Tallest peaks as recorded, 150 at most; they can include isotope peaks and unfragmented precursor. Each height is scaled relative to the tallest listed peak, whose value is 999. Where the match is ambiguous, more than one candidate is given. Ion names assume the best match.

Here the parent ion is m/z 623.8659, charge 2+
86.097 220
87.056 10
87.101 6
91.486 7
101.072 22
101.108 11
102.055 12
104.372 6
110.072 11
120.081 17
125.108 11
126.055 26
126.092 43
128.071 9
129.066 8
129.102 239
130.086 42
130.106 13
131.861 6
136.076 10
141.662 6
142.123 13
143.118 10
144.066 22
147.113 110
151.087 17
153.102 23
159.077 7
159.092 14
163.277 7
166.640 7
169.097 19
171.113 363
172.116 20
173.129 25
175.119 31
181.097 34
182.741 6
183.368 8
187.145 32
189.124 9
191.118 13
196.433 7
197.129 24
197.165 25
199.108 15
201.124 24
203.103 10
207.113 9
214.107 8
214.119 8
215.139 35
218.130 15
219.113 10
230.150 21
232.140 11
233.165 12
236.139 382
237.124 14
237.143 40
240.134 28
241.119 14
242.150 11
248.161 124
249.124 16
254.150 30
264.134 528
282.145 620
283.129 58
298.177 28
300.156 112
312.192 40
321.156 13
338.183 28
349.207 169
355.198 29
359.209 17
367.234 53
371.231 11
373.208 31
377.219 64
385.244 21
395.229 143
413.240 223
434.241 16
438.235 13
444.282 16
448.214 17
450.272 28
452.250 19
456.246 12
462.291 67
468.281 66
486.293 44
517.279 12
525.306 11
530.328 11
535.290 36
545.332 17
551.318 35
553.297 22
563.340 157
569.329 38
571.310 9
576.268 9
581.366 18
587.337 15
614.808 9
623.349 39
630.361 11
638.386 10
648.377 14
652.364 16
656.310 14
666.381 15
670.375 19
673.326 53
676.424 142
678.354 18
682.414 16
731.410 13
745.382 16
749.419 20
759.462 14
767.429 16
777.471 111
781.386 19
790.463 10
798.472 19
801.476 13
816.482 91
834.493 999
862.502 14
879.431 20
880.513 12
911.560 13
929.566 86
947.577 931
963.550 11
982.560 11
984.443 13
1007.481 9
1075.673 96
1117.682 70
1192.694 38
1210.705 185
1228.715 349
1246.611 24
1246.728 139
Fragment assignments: 147.113 y1 +K; 248.161 y2 +T; 349.207 y3 +T; 462.291 y4 +L; 563.340 y5 +T; 676.424 y6 +I; 777.471 y7 +T; 834.493 y8 +G; 947.577 y9 +I; 1075.673 y10 +K; 300.156 b2 +[+42.0106]-EK; 413.240 b3 +I; 571.310 b5 +GT; 129.102 y1-H2O; 130.086 y1-NH3; 230.150 y2-H2O; 444.282 y4-H2O; 545.332 y5-H2O; 759.462 y7-H2O; 816.482 y8-H2O; 929.566 y9-H2O; 282.145 b2-H2O; 283.129 b2-NH3; 395.229 b3-H2O; 452.250 b4-H2O; 553.297 b5-H2O; 666.381 b6-H2O; 767.429 b7-H2O; 880.513 b8-H2O; 144.066 a1; 385.244 a3; 1246.728 precursor; 143.118 internal IG-CO; 159.077 internal GT; 171.113 internal IG; 187.145 internal TI-CO; 197.129 internal TI-H2O; 203.103 internal TT; 215.139 internal TI; 373.208 internal GTIT; 86.097 imm. L/I; 101.108 imm. K; 102.055 imm. E; 87.101 imm. L/I+i; 130.106 y1-H2O+i; 172.116 internal IG+i
Leading candidate: [+42.0106]-EKIGTITLTTK
Match confidence: weak, 60%
Runners-up: EK[+42.0106]IGTITLTTK [very weak, 25%]
The fragments leave the site open.
From protein: Uncharacterized protein (NVIE_016740, A0A060HS03)

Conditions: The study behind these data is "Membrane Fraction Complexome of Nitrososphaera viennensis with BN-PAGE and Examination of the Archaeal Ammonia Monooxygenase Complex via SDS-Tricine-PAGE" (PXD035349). The sample was sourced from Nitrososphaera viennensis EN76. The sample: strain: EN76; material: membrane fraction; medium: freshwater medium with ammonium chloride and pyruvate; setting: continuous bioreactor culture; extract: n-dodecyl-beta-D-maltoside solubilised membrane proteins, gel bands. The peptides come from proteins digested with trypsin. The spectra were recorded on Q Exactive HF. The software merged each recognised isotope cluster into one peak at charge 1.